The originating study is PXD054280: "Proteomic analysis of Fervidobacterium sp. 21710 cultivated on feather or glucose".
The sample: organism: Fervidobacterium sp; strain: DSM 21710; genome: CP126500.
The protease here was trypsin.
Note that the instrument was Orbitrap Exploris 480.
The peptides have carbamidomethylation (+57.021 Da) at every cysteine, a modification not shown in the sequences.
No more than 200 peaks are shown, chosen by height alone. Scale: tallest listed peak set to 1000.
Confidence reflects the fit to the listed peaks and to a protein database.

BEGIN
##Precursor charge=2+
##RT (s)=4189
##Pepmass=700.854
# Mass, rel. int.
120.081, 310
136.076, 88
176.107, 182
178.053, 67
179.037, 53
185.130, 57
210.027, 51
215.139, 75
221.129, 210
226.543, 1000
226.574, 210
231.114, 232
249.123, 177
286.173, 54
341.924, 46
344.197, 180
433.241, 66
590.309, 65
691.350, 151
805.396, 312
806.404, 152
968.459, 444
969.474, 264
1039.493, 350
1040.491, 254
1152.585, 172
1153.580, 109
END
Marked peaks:
mz,ion
590.309,y5
691.350,y6
805.396,y7
968.459,y8
1039.493,y9
1152.585,y10
249.123,b2
433.241,b4
231.114,b2-H2O
344.197,b3-H2O
221.129,a2
185.130,internal-IA
215.139,internal-TI
286.173,internal-TIA
120.081,immonium F
136.076,immonium Y
806.404,y7 M+1
1040.491,y9 M+1
1153.580,y10 M+1
Top candidate: FTIAYNTGNLMR [50%]; or FTLAYNTGNLMR [50%]
The I/L forms fit the peaks equally well.
Observed mass: 1399.693 Da